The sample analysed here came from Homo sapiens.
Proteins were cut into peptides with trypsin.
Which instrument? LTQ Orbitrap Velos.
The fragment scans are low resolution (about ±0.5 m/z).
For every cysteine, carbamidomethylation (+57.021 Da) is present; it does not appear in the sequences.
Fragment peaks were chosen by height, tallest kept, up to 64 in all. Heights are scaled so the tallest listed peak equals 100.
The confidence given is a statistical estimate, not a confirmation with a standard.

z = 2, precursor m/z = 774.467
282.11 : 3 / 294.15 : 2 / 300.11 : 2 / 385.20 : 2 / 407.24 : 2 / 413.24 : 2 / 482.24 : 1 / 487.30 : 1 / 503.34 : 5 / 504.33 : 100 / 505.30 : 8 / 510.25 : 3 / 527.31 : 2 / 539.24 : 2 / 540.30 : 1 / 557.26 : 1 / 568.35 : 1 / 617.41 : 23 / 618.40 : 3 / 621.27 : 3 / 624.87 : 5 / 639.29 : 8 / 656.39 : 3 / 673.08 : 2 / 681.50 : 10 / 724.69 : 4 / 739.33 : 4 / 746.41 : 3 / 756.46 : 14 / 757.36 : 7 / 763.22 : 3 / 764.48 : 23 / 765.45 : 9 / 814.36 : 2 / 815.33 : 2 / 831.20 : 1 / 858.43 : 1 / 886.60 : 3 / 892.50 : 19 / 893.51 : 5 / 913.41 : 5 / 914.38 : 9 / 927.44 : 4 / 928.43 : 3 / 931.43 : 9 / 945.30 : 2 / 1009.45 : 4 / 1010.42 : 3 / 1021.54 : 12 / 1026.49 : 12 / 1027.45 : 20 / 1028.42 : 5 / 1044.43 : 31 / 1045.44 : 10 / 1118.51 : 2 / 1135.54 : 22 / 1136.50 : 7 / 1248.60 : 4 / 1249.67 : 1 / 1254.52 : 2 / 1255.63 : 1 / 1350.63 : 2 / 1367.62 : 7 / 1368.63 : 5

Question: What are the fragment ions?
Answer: {"294.15": "y2+ +IR[+6.0201]", "407.24": "y3+ +L", "504.33": "y4+ +P", "617.41": "y5+ +L", "764.48": "y6+ +F", "892.50": "y7+ +Q", "1021.54": "y8+ +E", "1135.54": "y9+ +N", "1248.60": "y10+ +L", "624.87": "y10++", "681.50": "y11++ +L", "300.11": "b3+ +VSL", "413.24": "b4+ +L", "527.31": "b5+ +N", "656.39": "b6+ +E", "931.43": "b8+ +QF", "1044.43": "b9+ +L", "1254.52": "b11+ +PL", "1367.62": "b12+ +I", "746.41": "y6-H2O+", "1118.51": "y9-NH3+", "282.11": "b3-H2O+", "510.25": "b5-NH3+", "639.29": "b6-NH3+", "913.41": "b8-H2O+", "914.38": "b8-NH3+", "1026.49": "b9-H2O+", "1027.45": "b9-NH3+", "505.30": "y4+ 13C", "618.40": "y5+ 13C", "893.51": "y7+ 13C", "1028.42": "b9-NH3+ 13C", "1045.44": "b9+ 13C", "1136.50": "y9+ 13C", "1249.67": "y10+ 13C", "1255.63": "b11+ 13C", "1368.63": "b12+ 13C"}

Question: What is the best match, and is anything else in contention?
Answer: VSLLNEQFLPLIR[+6.0201] (very high, 99%)

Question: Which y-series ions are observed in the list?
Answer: y2, y3, y4, y5, y6, y7, y8, y9, y10 and y11.

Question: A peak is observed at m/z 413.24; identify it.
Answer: m/z: 413.24 | Ion: b4+ | Description: the first 4 residues (VSLL), charge 1+